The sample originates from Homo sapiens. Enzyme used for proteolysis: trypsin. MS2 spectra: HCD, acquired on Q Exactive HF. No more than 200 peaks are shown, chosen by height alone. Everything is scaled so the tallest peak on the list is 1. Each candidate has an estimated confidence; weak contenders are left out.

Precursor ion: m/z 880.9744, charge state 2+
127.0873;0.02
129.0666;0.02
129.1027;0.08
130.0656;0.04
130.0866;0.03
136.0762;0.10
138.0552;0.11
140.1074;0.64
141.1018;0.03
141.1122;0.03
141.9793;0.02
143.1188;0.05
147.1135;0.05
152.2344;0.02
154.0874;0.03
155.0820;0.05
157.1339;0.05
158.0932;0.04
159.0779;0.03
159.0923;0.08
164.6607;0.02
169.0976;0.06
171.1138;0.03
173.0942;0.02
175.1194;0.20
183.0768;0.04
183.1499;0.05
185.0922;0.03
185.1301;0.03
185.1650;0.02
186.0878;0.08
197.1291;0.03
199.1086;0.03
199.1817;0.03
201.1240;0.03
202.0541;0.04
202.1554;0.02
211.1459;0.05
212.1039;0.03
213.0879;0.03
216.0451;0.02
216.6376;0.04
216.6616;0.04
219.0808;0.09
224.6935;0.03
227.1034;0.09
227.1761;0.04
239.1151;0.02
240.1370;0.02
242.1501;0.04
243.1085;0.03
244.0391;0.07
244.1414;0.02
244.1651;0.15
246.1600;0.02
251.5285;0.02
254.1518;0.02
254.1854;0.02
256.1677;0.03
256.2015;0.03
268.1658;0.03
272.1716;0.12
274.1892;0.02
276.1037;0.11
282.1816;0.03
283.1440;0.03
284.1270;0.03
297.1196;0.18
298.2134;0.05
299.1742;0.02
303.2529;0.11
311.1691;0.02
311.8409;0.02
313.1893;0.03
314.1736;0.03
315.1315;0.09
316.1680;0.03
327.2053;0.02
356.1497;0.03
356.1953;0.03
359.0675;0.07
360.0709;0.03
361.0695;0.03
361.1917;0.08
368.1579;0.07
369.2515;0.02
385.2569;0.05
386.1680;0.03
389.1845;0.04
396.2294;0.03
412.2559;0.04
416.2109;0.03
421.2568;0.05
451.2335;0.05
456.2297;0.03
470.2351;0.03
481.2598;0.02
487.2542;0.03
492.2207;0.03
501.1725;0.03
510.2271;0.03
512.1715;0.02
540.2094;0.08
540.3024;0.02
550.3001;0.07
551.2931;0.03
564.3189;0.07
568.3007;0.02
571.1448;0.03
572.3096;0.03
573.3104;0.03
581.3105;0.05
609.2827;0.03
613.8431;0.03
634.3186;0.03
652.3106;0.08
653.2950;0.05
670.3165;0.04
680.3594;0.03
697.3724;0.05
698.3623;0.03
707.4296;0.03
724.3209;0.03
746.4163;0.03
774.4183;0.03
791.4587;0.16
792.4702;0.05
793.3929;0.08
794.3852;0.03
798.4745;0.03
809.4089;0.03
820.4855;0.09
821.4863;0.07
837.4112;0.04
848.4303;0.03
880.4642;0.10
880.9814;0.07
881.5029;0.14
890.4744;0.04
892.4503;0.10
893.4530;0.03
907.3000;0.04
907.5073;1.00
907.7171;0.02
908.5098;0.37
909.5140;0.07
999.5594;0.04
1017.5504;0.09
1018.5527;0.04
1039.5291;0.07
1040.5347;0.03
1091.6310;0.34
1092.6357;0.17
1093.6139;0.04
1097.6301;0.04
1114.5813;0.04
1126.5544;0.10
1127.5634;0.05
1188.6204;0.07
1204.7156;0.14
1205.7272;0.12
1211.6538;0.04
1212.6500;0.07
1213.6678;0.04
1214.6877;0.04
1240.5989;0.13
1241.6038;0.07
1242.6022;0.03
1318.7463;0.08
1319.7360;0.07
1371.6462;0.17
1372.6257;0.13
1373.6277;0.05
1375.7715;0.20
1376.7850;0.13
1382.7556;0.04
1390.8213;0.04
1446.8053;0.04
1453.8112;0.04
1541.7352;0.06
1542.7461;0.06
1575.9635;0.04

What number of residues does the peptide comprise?
Its length is 15 residues.

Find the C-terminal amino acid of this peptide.
R, that is, arginine.

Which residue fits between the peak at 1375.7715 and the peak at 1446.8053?
The separation is 71.0338, consistent with alanine (A) at residue mass 71.0371.

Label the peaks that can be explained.
158.0932 y(1)-17; 173.0942 a(2); 175.1194 y(1); 183.0768 b(2)-18; 243.1085 int. NAG; 274.1892 y(2); 297.1196 b(3)-18; 315.1315 b(3); 356.1953 int. AGNL; 368.1579 b(4)-18; 386.1680 b(4); 412.2559 int. NLK(prop); 421.2568 y(3); 487.2542 int. PLFE; 540.2094 b(6)-17; 550.3001 y(4); 652.3106 b(7)-18; 653.2950 b(7)-17; 670.3165 b(7); 697.3724 y(5); 837.4112 b(8)-17; 890.4744 y(7)-17; 907.5073 y(7); 908.5098 y(7) iso1; 909.5140 y(7) iso2; 1091.6310 y(8); 1092.6357 y(8) iso1; 1204.7156 y(9); 1205.7272 y(9) iso1; 1211.6538 b(11); 1318.7463 y(10); 1375.7715 y(11); 1376.7850 y(11) iso1; 1446.8053 y(12)

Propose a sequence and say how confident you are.
1) EANAGNLK(prop)PLFEFVR - 90%

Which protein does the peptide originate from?
Elongator complex protein 6 (ELP6, Q0PNE2), residues 109 to 123.

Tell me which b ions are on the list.
b3, b4, b7 and b11.

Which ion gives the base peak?
mz=907.5073; ion=y(7); description=the last 7 residues (PLFEFVR), charge 1+

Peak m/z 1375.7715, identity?
m/z 1375.7715 = y(11); the last 11 residues (GNLKPLFEFVR), charge 1+.